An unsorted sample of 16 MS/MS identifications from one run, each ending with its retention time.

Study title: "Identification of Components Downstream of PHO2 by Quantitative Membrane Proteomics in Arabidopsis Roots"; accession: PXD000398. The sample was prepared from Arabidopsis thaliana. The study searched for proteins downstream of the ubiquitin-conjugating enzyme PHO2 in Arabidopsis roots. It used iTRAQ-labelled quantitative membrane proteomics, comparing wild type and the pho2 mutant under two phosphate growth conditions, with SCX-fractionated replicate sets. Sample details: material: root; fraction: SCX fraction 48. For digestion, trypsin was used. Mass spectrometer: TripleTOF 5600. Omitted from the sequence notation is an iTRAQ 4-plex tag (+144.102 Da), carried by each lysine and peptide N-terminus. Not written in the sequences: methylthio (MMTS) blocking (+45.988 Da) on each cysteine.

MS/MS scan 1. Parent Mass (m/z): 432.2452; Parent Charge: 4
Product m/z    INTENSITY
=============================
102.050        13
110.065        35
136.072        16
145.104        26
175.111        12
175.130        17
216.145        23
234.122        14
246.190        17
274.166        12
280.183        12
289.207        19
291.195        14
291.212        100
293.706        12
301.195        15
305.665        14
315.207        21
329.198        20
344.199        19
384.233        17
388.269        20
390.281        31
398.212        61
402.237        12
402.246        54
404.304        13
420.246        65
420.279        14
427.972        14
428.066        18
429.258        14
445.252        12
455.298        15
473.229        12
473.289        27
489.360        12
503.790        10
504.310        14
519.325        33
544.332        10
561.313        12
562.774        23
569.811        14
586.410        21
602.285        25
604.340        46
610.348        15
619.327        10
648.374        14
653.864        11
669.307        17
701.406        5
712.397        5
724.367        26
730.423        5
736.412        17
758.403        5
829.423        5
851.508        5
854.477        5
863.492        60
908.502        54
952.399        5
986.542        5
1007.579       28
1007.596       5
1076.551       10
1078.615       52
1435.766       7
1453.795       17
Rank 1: AVSAHNALVAEVEK - very high, 99%
Explained peaks: 216.145 -> b1, 291.212 -> y1, 384.233 -> b3-H2O, 398.212 -> b7^2, 402.246 -> b3, 473.289 -> b4, 519.325 -> y3, 604.340 -> b11^2, 610.348 -> b5, 648.374 -> y4, 653.864 -> b12^2, 701.406 -> y5-H2O, 863.492 -> prec^2, 908.502 -> b8, 1007.579 -> b9, 1078.615 -> b10, 1435.766 -> b13
Recorded at 31.7 min

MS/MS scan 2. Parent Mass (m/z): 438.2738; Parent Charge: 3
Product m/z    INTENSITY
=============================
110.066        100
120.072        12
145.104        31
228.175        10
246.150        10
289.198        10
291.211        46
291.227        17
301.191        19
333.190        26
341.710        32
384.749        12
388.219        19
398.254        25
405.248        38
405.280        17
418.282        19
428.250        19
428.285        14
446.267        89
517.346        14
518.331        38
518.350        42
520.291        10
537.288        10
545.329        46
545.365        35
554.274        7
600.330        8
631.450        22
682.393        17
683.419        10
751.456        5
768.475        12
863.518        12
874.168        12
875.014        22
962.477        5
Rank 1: TSLVHLINK - very high, 99%
Explained peaks: 291.211 -> y1, 333.190 -> b2, 341.710 -> b5^2, 384.749 -> y5^2, 418.282 -> a3, 446.267 -> b3, 518.350 -> y3, 682.393 -> b5, 751.456 -> y5-NH3, 768.475 -> y5
Recorded at 34.9 min

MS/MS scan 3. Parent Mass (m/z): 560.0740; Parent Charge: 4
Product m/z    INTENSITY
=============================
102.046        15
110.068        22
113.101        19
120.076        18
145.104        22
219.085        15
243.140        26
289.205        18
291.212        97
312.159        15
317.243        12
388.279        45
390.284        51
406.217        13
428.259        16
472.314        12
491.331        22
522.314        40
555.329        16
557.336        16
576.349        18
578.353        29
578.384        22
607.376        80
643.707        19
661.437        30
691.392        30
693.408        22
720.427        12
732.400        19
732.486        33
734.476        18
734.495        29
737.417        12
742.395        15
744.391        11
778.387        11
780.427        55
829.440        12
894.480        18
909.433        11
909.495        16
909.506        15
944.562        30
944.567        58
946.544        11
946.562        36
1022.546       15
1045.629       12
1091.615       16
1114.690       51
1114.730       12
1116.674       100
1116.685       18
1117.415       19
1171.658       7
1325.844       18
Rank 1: KFVAPDVAVLESDSTVK - very high, 99%
Explained peaks: 291.212 -> y1, 390.284 -> y2, 491.331 -> y3, 578.353 -> y4, 720.427 -> b11-H2O^2, 734.476 -> b4, 780.427 -> y6, 946.562 -> b6, 1022.546 -> y8, 1045.629 -> b7, 1116.674 -> b8
Recorded at 52.2 min

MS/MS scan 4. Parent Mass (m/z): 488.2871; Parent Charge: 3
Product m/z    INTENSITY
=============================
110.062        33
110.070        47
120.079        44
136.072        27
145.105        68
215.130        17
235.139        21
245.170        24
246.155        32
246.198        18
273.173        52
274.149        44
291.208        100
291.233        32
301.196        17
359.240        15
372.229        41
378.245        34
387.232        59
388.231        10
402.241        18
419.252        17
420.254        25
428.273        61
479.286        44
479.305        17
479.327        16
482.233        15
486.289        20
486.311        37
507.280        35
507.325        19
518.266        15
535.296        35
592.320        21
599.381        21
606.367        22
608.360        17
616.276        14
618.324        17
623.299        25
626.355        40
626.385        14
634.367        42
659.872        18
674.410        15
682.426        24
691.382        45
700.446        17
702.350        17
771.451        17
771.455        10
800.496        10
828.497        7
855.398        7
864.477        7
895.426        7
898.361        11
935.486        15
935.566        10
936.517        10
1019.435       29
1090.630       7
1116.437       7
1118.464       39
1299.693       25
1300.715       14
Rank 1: EIVITHFTSK - very high, 99%
Explained peaks: 110.070 -> H immonium, 120.079 -> F immonium, 246.155 -> a1, 274.149 -> b1, 291.208 -> y1, 359.240 -> a2, 378.245 -> y2, 387.232 -> b2, 419.252 -> b6^2, 479.286 -> y3, 486.311 -> b3, 599.381 -> b4, 608.360 -> y4-H2O, 626.355 -> y4, 682.426 -> b5-H2O, 700.446 -> b5, 864.477 -> y6
Probable second peptide in the scan: QVYVGPFVHK, charge 3, m/z 487.95; its peaks: 428.273 -> y2, 535.296 -> b3, 634.367 -> b4, 674.410 -> y4, 691.382 -> b5, 771.455 -> y5
Recorded at 34.8 min

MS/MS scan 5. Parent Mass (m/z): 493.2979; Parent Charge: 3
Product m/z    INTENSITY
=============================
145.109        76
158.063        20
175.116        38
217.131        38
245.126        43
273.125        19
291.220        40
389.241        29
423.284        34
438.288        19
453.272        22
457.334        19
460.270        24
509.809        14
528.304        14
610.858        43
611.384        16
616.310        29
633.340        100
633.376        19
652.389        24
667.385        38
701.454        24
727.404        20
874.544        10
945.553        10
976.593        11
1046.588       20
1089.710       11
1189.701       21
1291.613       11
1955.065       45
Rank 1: IMALKPFVDR - very high, 99%
Explained peaks: 145.109 -> whole tag, 175.116 -> y1, 389.241 -> b2, 423.284 -> b5^2, 453.272 -> y6^2, 460.270 -> b3, 509.809 -> y7^2, 610.858 -> y9^2, 616.310 -> y5-NH3, 633.340 -> y5, 652.389 -> b9^2
Recorded at 51.2 min

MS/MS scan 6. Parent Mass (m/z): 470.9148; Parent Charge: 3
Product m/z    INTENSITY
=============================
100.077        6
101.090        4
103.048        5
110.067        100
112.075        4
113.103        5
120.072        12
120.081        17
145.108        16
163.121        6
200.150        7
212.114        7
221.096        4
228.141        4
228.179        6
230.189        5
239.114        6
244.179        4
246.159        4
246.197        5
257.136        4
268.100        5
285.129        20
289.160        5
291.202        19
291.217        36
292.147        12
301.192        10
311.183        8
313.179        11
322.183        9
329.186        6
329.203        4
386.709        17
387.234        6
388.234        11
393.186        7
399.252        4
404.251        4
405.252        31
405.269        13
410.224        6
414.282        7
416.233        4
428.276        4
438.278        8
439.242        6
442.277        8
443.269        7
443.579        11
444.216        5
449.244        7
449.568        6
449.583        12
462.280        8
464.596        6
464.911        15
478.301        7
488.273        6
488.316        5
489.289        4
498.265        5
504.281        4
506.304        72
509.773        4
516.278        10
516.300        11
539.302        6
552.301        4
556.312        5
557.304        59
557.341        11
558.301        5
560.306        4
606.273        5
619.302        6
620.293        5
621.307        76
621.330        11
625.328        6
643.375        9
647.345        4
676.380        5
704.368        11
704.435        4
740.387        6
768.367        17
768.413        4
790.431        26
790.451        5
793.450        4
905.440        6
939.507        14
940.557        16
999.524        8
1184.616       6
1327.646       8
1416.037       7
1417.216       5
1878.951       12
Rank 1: M[+15.9949]TLDFHTNK - very high, 99%
Explained peaks: 120.081 -> F immonium, 145.108 -> whole tag, 291.217 -> y1, 292.147 -> b1, 313.179 -> y4-H2O^2, 322.183 -> y4^2, 386.709 -> y5-H2O^2, 388.234 -> y2-NH3, 393.186 -> b2, 405.252 -> y2, 442.277 -> b3-CH4SO, 444.216 -> b6-H2O^2, 449.583 -> prec-CH4SO^3, 464.911 -> prec-H2O^3, 488.273 -> b3-H2O, 506.304 -> y3, 509.773 -> y7^2, 557.304 -> b4-CH4SO, 560.306 -> y8^2, 621.307 -> b4, 643.375 -> y4, 704.368 -> b5-CH4SO, 768.367 -> b5, 790.431 -> y5, 905.440 -> b6
Recorded at 24.6 min

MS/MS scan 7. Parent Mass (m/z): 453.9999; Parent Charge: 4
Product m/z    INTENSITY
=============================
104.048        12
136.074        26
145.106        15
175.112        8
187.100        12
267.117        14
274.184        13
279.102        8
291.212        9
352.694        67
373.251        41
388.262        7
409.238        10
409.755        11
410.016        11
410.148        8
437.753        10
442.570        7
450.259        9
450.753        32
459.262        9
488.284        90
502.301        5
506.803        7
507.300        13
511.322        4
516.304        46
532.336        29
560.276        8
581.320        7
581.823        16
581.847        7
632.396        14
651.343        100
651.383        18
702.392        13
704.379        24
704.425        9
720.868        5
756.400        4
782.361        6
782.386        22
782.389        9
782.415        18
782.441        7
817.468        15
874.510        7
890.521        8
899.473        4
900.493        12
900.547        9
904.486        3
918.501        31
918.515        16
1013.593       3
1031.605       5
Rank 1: KDGDLTIMYDVVR - very high, 99%
Explained peaks: 136.074 -> Y immonium, 274.184 -> y2, 352.694 -> b4^2, 373.251 -> y3, 409.238 -> b5^2, 450.753 -> b6-H2O^2, 459.262 -> int LTIM, 488.284 -> y4, 507.300 -> b7-H2O^2, 516.304 -> b7^2, 532.336 -> b2, 581.823 -> b8^2, 651.343 -> y5, 704.379 -> b4, 720.868 -> b10^2, 782.386 -> y6, 817.468 -> b5, 890.521 -> a6, 900.493 -> b6-H2O, 918.515 -> b6, 1013.593 -> b7-H2O, 1031.605 -> b7
Recorded at 54.0 min

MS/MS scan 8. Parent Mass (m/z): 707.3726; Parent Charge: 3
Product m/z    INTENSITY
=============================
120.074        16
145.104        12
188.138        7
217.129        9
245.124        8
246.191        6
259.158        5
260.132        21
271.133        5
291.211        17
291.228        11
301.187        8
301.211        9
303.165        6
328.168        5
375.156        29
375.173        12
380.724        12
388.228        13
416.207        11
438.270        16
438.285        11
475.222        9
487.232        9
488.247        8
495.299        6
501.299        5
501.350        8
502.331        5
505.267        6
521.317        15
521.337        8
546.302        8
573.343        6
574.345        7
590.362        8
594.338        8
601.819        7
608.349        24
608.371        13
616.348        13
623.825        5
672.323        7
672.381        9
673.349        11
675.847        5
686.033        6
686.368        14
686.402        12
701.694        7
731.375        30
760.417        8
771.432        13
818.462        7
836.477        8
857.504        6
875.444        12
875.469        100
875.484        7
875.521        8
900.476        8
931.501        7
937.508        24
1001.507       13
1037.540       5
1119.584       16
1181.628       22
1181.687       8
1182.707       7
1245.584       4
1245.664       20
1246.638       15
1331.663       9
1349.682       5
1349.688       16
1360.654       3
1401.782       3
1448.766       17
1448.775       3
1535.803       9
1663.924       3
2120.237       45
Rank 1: DDIKDPFTEVSM[+15.9949]FK - very high, 99%
Explained peaks: 260.132 -> b1, 291.211 -> y1, 328.168 -> y4-NH3^2, 375.156 -> b2, 380.724 -> b4^2, 438.285 -> y2, 488.247 -> b3, 521.317 -> y3-CH4SO, 601.819 -> b8-H2O^2, 608.349 -> y4-CH4SO, 672.323 -> y10-NH3^2, 686.033 -> prec-CH4SO^3, 686.368 -> prec-CH4SO^3+i, 701.694 -> prec-NH3^3, 771.432 -> y5, 875.469 -> b5, 900.476 -> y6, 937.508 -> y7-CH4SO, 1001.507 -> y7, 1119.584 -> b7, 1181.628 -> y9-CH4SO, 1331.663 -> b9-H2O, 1349.682 -> b9, 1360.654 -> y10, 1448.766 -> b10, 1535.803 -> b11
Recorded at 58.6 min

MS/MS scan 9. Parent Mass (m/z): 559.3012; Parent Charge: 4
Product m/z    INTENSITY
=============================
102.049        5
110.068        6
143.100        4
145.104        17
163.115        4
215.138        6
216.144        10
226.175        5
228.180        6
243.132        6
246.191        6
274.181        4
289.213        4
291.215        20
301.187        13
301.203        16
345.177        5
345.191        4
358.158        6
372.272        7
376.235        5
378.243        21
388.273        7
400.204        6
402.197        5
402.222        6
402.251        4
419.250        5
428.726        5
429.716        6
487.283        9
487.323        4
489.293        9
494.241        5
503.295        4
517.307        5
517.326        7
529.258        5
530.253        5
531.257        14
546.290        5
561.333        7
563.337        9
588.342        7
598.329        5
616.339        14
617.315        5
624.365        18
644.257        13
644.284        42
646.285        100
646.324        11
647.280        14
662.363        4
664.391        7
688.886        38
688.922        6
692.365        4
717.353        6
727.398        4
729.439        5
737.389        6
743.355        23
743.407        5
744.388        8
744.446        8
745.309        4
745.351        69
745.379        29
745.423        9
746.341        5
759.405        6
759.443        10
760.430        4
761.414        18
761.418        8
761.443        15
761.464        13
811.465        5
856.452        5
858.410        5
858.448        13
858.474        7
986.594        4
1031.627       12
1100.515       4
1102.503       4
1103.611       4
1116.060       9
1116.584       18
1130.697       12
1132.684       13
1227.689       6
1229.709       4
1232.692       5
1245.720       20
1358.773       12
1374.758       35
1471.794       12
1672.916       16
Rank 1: AEGEDVIEDVKPTGQSK - very high, 99%
Explained peaks: 216.144 -> b1, 291.215 -> y1, 345.191 -> b2, 378.243 -> y2, 517.307 -> y7^2, 531.257 -> b4, 546.290 -> y4-NH3, 563.337 -> y4, 624.365 -> y9^2, 646.285 -> b5, 688.886 -> y10^2, 717.353 -> a6, 737.389 -> b11^2, 743.407 -> y6-H2O, 744.388 -> y6-NH3, 745.351 -> b6, 745.423 -> y11^2, 761.418 -> y6, 858.448 -> b7, 1102.503 -> b9, 1132.684 -> y8, 1229.709 -> y9-H2O, 1358.773 -> y10-H2O
Recorded at 31.5 min

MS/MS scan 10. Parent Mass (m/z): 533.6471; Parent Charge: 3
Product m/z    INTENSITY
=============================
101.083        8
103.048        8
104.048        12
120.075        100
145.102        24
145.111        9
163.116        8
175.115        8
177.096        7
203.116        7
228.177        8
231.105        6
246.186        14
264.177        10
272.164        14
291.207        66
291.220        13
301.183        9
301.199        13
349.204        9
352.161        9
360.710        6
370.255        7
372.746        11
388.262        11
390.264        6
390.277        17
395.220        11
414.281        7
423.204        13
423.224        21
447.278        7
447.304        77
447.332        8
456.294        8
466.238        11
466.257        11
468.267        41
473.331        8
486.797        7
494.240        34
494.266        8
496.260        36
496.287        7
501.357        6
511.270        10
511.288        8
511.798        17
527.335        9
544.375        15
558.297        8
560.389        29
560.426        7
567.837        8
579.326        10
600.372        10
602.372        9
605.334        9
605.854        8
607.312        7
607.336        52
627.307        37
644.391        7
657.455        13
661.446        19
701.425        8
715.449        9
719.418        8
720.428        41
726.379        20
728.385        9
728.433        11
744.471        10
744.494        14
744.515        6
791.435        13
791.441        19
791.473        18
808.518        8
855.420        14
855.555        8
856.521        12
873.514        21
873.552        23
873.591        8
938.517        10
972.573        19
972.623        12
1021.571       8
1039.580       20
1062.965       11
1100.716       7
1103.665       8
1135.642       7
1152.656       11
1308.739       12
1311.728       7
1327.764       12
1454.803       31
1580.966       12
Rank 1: FGFMVESLKPR - high, 90%
Explained peaks: 145.111 -> whole tag, 264.177 -> y3-NH3^2, 349.204 -> b2, 372.746 -> y5^2, 468.267 -> a3, 486.797 -> y7^2, 496.260 -> b3, 527.335 -> y3-NH3, 544.375 -> y3, 627.307 -> b4, 657.455 -> y4, 726.379 -> b5, 744.494 -> y5, 855.420 -> b6, 873.514 -> y6
Recorded at 57.4 min

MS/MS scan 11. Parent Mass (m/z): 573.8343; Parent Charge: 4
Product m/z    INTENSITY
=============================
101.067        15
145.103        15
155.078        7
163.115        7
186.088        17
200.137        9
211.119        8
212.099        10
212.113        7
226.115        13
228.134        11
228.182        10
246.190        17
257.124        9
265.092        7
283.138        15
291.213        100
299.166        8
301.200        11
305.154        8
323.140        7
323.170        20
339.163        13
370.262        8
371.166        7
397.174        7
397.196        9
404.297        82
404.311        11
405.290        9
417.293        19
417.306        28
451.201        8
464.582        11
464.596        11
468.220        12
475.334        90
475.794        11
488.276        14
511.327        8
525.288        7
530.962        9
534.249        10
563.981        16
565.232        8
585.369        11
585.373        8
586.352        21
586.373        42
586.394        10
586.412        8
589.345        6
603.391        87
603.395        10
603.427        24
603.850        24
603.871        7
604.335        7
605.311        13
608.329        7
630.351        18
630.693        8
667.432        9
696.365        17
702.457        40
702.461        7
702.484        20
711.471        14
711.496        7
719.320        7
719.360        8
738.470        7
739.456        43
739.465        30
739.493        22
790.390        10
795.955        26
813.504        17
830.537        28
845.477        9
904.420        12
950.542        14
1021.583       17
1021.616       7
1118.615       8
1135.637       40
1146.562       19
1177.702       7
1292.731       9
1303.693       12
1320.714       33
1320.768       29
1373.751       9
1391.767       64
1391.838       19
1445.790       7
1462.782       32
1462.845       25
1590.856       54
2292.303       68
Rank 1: KPPQPNANANAAQVQALK - very high, 99%
Explained peaks: 186.088 -> int NA, 228.134 -> int QV, 257.124 -> int ANA, 283.138 -> int PNA, 291.213 -> y1, 323.170 -> int PPQ, 371.166 -> int NANA, 404.297 -> y2, 417.306 -> b1, 468.220 -> int PNANA, 475.334 -> y3, 475.794 -> b6^2, 586.373 -> y4-NH3, 603.395 -> y4, 603.850 -> b9^2, 702.461 -> y5, 711.471 -> a4, 739.465 -> b4, 813.504 -> y6-NH3, 830.537 -> y6, 845.477 -> b14^2, 1021.616 -> b7, 1118.615 -> b8-NH3, 1135.637 -> b8, 1292.731 -> a10, 1303.693 -> b10-NH3, 1320.714 -> b10, 1373.751 -> b11-H2O, 1391.767 -> b11, 1445.790 -> b12-NH3, 1462.782 -> b12, 1590.856 -> b13, 2292.303 -> prec
Recorded at 26.7 min

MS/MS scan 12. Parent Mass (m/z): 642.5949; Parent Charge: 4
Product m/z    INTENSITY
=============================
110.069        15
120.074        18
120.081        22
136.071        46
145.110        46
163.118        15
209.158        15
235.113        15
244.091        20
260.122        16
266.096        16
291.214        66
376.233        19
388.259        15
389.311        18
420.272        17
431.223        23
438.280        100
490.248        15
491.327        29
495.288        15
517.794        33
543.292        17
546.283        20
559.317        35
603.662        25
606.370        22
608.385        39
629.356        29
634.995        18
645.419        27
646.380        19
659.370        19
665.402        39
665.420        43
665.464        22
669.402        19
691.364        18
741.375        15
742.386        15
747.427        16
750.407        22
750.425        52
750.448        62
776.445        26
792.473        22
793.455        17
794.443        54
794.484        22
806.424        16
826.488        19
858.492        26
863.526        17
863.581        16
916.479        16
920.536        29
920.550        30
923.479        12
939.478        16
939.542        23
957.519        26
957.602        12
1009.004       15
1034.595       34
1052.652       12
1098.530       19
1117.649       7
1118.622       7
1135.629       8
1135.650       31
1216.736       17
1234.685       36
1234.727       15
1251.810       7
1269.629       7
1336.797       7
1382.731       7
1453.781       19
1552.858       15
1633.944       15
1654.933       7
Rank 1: KFADIGNTVTM[+15.9949]QYEGGIFK - very high, 99%
Explained peaks: 120.081 -> F immonium, 145.110 -> whole tag, 209.158 -> b1^2, 244.091 -> int EGG, 291.214 -> y1, 389.311 -> a1, 420.272 -> y2-H2O, 438.280 -> y2, 517.794 -> b7^2, 543.292 -> y8^2, 559.317 -> b8-H2O^2, 608.385 -> y4, 659.370 -> b10-H2O^2, 665.402 -> y5, 750.448 -> b4, 776.445 -> y6-H2O, 794.443 -> y6, 863.526 -> b5, 920.550 -> b6, 957.519 -> y7, 1009.004 -> b16^2, 1034.595 -> b7, 1118.622 -> b8-NH3, 1135.629 -> b8, 1234.685 -> b9
Recorded at 60.2 min

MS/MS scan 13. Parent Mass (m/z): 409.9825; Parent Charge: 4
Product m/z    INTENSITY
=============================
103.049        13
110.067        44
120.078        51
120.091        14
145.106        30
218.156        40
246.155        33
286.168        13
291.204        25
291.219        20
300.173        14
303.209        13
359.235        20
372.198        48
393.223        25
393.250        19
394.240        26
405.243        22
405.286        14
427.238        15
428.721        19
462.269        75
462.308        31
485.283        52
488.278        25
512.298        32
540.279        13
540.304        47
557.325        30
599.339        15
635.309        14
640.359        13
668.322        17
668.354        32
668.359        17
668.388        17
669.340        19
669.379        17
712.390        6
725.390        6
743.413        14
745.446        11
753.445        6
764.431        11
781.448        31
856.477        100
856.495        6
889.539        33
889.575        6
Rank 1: TFFQILGSHGNK - very high, 99%
Explained peaks: 246.155 -> b1, 286.168 -> y7^3, 291.219 -> y1, 300.173 -> y4^2, 372.198 -> y6^2, 393.223 -> b2, 485.283 -> y8^2, 512.298 -> a3, 540.304 -> b3, 599.339 -> y4, 640.359 -> a4, 668.354 -> b4, 668.359 -> y5-H2O, 669.340 -> y5-NH3, 725.390 -> y6-H2O, 753.445 -> a5, 781.448 -> b5, 856.477 -> y7
Recorded at 52.1 min

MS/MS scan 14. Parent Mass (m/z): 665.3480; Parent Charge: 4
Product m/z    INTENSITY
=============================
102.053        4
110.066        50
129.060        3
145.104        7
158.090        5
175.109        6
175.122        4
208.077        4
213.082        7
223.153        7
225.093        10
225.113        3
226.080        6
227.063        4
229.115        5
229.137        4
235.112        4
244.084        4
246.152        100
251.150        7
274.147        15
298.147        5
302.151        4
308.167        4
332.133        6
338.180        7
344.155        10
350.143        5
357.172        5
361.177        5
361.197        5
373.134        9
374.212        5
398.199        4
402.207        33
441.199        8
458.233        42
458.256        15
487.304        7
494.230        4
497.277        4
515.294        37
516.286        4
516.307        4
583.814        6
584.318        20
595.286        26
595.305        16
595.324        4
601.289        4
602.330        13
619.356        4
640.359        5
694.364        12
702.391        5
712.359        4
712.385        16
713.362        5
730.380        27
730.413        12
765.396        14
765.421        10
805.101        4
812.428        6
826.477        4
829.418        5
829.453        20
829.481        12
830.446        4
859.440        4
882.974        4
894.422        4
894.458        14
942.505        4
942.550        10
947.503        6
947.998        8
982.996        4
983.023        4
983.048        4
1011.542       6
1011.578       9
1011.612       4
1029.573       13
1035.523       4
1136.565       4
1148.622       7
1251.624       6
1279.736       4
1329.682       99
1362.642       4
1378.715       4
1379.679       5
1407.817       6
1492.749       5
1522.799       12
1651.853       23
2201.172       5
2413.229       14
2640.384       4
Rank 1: EQISQVLSHIQDEIEAVHPDAR - very high, 99%
Explained peaks: 158.090 -> y1-NH3, 175.122 -> y1, 223.153 -> int HI-CO, 246.152 -> y2, 251.150 -> int HI, 274.147 -> b1, 298.147 -> y5^2, 338.180 -> int LSH, 344.155 -> y3-NH3, 350.143 -> int HPD, 361.177 -> y3, 373.134 -> int QDE, 374.212 -> a2, 402.207 -> b2, 458.233 -> y4, 487.304 -> a3, 497.277 -> b3-H2O, 515.294 -> b3, 583.814 -> b9^2, 584.318 -> b4-H2O, 595.286 -> y5, 602.330 -> b4, 640.359 -> b10^2, 694.364 -> y6, 702.391 -> a5, 712.385 -> b5-H2O, 713.362 -> b5-NH3, 730.380 -> b5, 765.396 -> y7, 812.428 -> b6-NH3, 829.453 -> b6, 882.974 -> b14^2, 894.458 -> y8, 942.550 -> b7, 947.503 -> b15^2, 947.998 -> b15^2+i, 982.996 -> b16^2, 1011.542 -> b8-H2O, 1029.573 -> b8, 1136.565 -> y10, 1148.622 -> b9-H2O, 1279.736 -> b10, 1329.682 -> prec^2, 1362.642 -> y12-NH3, 1379.679 -> y12, 1492.749 -> y13, 1522.799 -> b12, 1651.853 -> b13, 2201.172 -> b18, 2413.229 -> b20
Recorded at 87.3 min

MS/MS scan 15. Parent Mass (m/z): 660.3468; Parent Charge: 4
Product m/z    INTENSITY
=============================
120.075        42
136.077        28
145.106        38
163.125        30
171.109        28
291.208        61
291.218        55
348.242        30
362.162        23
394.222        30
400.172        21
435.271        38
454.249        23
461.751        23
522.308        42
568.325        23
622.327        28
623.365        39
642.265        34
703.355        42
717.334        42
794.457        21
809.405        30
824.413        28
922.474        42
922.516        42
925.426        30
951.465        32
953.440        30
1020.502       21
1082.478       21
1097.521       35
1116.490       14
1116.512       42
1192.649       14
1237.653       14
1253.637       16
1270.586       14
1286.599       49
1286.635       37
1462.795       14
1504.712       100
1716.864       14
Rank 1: KCEEEYLGFAIVPTTTSSGK - very high, 99%
Explained peaks: 136.077 -> Y immonium, 291.218 -> y1, 348.242 -> y2, 435.271 -> y3, 461.751 -> y8^2, 522.308 -> y4, 717.334 -> b9^2, 809.405 -> b11^2, 922.516 -> y8, 953.440 -> b5, 1116.490 -> b6, 1286.599 -> b8, 1504.712 -> b10, 1716.864 -> b12
Recorded at 61.0 min

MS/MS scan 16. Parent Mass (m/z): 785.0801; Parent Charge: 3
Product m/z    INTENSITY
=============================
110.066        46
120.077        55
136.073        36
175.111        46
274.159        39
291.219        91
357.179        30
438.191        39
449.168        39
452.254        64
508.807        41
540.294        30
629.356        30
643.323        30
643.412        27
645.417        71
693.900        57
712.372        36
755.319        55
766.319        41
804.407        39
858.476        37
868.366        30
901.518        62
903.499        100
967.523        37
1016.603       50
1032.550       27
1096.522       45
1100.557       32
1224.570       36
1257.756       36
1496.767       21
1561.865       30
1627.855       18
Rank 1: KIDEEILQEVINM[+15.9949]GFDR - very high, 99%
Explained peaks: 357.179 -> int QEV, 452.254 -> b5^2, 645.417 -> b3, 693.900 -> b9^2, 755.319 -> y6, 804.407 -> y7-CH4SO, 903.499 -> b5, 1016.603 -> b6, 1032.550 -> b15^2, 1096.522 -> y9, 1224.570 -> y10
Recorded at 87.5 min